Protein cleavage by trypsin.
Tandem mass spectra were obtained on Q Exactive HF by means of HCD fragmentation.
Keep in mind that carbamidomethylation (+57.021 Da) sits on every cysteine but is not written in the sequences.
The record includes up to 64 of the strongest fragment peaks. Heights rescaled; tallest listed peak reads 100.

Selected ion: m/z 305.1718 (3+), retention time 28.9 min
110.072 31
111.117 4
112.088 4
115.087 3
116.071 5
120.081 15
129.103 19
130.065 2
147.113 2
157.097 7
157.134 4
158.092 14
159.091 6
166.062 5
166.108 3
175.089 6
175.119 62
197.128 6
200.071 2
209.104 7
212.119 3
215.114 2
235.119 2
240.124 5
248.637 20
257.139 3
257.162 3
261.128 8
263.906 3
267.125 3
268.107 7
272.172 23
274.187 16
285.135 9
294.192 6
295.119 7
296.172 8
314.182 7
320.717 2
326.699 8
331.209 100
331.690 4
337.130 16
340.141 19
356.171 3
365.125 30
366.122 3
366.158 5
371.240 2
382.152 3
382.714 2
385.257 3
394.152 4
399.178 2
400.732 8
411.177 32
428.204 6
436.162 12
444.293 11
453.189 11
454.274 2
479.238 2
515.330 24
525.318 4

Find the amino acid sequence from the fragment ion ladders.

The 3+ precursor at m/z 305.1718 corresponds to a neutral mass of 912.494 Da.

y series, read from the C-terminus, beginning at water plus a proton (19.018):
y1 175.119: +156.101 = R
y2 274.187: +99.068 = V
y3 331.209: +57.022 = G
y4 444.293: +113.084 = L/I
y5 515.330: +71.037 = A
Remaining mass between the last y ion and MH+: 398.17 = residues left unassigned

Together the steps give [398.17 Da]ALGVR, with each open stretch written as its mass. L stands for leucine or isoleucine, which have the same mass.

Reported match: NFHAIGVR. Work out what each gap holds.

- NFH: calculated 398.170, observed 398.17
Calculated mass 912.493 Da; observed 912.494 Da.

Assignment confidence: high, 99%
Peaks accounted for:
mz,ion
110.072,immonium H
112.088,immonium R-NH3
120.081,immonium F
129.103,GV-CO internal
157.097,GV internal
158.092,y1-NH3
166.108,y3++
175.119,y1
209.104,HA internal
257.139,FH-CO internal
257.162,y2-NH3
274.187,y2
285.135,FH internal
314.182,y3-NH3
326.699,y6++
331.209,y3
356.171,FHA internal
382.152,b3-NH3
399.178,b3
444.293,y4
453.189,b4-NH3
515.330,y5